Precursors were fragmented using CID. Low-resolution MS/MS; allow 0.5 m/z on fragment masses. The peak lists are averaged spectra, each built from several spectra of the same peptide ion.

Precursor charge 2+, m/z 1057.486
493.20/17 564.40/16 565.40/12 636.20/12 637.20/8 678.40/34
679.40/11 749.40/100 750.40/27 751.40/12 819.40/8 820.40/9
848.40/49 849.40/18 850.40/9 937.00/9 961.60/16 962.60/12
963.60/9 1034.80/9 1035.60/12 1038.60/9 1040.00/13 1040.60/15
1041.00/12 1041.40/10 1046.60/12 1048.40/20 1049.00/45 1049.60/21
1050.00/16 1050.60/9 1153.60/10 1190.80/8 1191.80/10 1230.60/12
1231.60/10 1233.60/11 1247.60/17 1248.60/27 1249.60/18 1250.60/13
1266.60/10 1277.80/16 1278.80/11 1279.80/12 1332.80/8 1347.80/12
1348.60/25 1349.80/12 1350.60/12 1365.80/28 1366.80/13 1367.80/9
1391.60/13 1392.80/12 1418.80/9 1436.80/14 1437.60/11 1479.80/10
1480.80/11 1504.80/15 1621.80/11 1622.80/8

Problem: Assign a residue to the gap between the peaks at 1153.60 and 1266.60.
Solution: The interval measures 113.00 and matches leucine or isoleucine (L/I), residue mass 113.08.

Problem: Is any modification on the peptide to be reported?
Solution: Yes. To report: carbamidomethylation on C3 and carbamidomethylation on C16.

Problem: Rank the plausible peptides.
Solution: TNC(cam)YALNSQTLVANAC(cam)EGK (99%)

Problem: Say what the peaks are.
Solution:
mz,ion
493.20,y4+
564.40,y5+
678.40,y6+
679.40,y6+ isotope
749.40,y7+
750.40,y7+ isotope
819.40,b7-H2O+
820.40,b7-NH3+
848.40,y8+
849.40,y8+ isotope
961.60,y9+
962.60,y9+ isotope
1035.60,b9-NH3+
1153.60,b10+
1190.80,y11+
1248.60,b11-H2O+
1249.60,b11-H2O+ isotope
1266.60,b11+
1277.80,y12+
1278.80,y12+ isotope
1347.80,b12-H2O+
1365.80,b12+
1366.80,b12+ isotope
1391.60,y13+
1418.80,b13-H2O+
1436.80,b13+
1504.80,y14+
1621.80,b15+
1622.80,b15+ isotope

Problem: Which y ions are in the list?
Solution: y4, y5, y6, y7, y8, y9, y11, y12, y13 and y14.

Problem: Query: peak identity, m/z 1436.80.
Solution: The m/z 1436.80 peak is b13+, meaning the first 13 residues (TNCYALNSQTLVA), charge 1+.

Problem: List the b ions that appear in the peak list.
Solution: b10, b11, b12, b13 and b15.